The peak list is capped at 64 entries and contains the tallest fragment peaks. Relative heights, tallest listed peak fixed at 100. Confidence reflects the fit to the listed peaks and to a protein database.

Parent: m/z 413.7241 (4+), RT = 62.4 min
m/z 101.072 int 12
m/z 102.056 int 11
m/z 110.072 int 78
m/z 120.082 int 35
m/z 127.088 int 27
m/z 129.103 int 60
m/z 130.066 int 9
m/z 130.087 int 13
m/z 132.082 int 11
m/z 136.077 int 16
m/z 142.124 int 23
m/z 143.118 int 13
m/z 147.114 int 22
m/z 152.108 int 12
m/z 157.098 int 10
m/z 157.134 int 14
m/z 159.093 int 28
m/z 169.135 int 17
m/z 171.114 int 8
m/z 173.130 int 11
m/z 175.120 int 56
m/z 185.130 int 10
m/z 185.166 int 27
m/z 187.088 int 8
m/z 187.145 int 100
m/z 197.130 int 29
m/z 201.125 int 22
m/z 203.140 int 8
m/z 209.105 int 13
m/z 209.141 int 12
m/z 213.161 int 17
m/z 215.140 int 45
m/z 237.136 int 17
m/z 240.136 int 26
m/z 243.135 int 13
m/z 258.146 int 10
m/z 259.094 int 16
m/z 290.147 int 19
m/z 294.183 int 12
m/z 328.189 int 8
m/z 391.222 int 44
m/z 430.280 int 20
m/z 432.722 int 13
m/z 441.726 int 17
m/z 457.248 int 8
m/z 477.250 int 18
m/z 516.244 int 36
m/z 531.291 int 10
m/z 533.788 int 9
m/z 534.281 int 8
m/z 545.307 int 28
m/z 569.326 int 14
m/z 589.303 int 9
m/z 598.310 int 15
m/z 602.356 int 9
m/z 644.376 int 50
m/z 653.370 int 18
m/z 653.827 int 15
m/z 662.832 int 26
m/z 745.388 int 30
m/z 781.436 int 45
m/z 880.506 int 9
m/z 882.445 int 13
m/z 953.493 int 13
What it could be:
1) LTLEEIAHTKPEDR	99%
PTMs: none
Formula: C71H118N20O25
Calculated mass: 1650.8577 Da
Mass error: +5.8 ppm
Explained intensity: 40%
Bonds covered: 10 of 13
Species: Candida albicans
Assignments:
102.056 → E immonium
110.072 → H immonium
175.120 → y1+
187.145 → a2+
197.130 → b2-H2O+
215.140 → b2+
290.147 → y2+
432.722 → y7-H2O++
441.726 → y7++
477.250 → y8++
516.244 → y4+
533.788 → y9++
589.303 → y10-H2O++
598.310 → y10++
653.827 → y11-H2O++
662.832 → y11++
745.388 → y6+
882.445 → y7+
953.493 → y8+
Apparently also in the isolation window: VGSLVHVDAALR, charge 3, m/z 412.91; its peaks: b2+ 157.098, y4+ 430.280, y5+ 545.307, y6+ 644.376, y7+ 781.436, y8+ 880.506

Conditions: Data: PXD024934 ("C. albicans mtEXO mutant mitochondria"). Source organism: Candida albicans. Sample conditions: material: isolated mitochondria; extract: FASP trypsin digest. Proteolytic enzyme: trypsin. Mass spectrometer: LTQ Orbitrap Elite. Fragmentation method: HCD.